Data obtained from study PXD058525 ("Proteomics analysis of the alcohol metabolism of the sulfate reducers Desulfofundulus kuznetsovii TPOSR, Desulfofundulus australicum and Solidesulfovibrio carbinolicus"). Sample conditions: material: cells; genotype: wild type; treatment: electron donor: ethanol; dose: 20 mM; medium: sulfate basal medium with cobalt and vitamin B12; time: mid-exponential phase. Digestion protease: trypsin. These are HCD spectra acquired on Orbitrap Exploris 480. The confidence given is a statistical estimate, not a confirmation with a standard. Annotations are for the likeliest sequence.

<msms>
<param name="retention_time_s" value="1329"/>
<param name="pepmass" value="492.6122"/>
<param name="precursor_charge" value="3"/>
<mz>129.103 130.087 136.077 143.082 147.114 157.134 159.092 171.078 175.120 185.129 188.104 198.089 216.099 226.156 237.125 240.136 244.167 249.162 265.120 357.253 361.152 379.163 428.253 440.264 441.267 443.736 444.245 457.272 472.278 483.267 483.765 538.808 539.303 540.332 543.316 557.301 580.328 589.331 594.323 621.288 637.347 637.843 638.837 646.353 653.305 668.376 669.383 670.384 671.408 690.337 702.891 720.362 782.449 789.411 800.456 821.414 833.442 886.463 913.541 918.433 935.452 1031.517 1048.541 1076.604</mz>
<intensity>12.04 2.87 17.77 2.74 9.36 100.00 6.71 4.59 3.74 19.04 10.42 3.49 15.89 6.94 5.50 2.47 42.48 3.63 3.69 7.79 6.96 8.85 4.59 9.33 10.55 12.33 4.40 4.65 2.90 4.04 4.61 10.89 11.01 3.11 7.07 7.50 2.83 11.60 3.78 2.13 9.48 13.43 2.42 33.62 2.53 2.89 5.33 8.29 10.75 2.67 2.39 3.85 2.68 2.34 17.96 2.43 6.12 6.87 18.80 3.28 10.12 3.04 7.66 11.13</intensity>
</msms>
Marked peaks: 147.114 [y1+] | 244.167 [y2+] | 357.253 [y3+] | 472.278 [y4+] | 543.316 [y5+] | 671.408 [y6+] | 800.456 [y7+] | 913.541 [y8+] | 457.272 [y8++] | 1076.604 [y9+] | 538.808 [y9++] | 589.331 [y10++] | 646.353 [y11++] | 702.891 [y12++] | 185.129 [b2+] | 129.103 [y1-H2O+] | 130.087 [y1-NH3+] | 226.156 [y2-H2O+] | 782.449 [y7-H2O+] | 580.328 [y10-H2O++] | 637.347 [y11-H2O++] | 637.843 [y11-NH3++] | 157.134 [a2+] | 188.104 [internal NT-CO] | 198.089 [internal NT-H2O] | 216.099 [internal NT] | 237.125 [internal TY-CO] | 265.120 [internal TY] | 361.152 [internal NTY-H2O] | 379.163 [internal NTY] | 428.253 [internal KADI] | 136.077 [immonium Y]
Proposed sequence: AINTYIEKADIPK
Confidence: confident, 99%
Modifications: none; Intensity explained: 72%; Cleavages seen: 12 of 12; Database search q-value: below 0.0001; From protein: DNA gyrase subunit B (gyrB, A0A4V0YQB4); Protein positions: 294-306; Stretches of unproven order: none